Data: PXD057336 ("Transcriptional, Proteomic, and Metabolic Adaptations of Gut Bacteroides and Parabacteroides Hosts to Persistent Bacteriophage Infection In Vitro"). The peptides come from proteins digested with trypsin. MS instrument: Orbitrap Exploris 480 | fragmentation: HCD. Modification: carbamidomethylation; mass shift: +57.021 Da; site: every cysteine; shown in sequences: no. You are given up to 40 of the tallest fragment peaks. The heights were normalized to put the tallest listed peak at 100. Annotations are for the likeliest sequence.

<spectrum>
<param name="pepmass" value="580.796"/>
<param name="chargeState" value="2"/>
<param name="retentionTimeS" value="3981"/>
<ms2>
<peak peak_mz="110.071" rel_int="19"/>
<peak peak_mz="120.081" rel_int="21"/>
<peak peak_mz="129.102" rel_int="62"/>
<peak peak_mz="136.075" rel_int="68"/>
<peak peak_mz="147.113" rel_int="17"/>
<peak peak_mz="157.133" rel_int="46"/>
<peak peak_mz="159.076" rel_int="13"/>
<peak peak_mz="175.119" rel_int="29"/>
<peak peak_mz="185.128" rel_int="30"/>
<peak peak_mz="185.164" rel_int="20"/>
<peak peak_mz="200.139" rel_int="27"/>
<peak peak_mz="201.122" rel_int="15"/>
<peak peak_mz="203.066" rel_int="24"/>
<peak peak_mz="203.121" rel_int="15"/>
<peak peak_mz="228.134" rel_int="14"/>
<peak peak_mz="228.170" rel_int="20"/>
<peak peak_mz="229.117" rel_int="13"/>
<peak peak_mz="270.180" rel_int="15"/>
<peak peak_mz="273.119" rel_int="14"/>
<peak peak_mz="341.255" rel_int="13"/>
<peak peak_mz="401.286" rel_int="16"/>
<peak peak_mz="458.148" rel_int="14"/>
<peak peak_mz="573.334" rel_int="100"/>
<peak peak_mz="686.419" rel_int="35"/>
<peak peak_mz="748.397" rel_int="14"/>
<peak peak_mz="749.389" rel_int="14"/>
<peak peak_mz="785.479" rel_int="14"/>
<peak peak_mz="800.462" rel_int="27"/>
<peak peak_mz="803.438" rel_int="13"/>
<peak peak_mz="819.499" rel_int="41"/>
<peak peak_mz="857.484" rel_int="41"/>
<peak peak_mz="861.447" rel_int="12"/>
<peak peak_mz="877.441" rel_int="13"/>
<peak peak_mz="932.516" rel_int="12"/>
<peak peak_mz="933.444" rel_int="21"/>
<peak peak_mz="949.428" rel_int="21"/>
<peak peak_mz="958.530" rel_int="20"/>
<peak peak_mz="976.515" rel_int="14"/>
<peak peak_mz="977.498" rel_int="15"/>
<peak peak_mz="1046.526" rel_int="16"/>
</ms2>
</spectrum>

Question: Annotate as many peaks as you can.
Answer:
mz,ion
175.12,y1 +R
401.29,y3 +IL
573.33,y5 +GD
686.42,y6 +I
800.46,y7 +N
857.48,y8 +G
958.53,y9 +T
203.07,b2 +SD
458.15,b5-NH3
273.12,internal-TGN

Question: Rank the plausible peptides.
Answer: SDTGNIGDILR - 99%

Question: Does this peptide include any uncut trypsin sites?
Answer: No site was missed.

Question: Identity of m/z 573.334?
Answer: m/z 573.334 = y5; the last 5 residues (GDILR), charge 1+.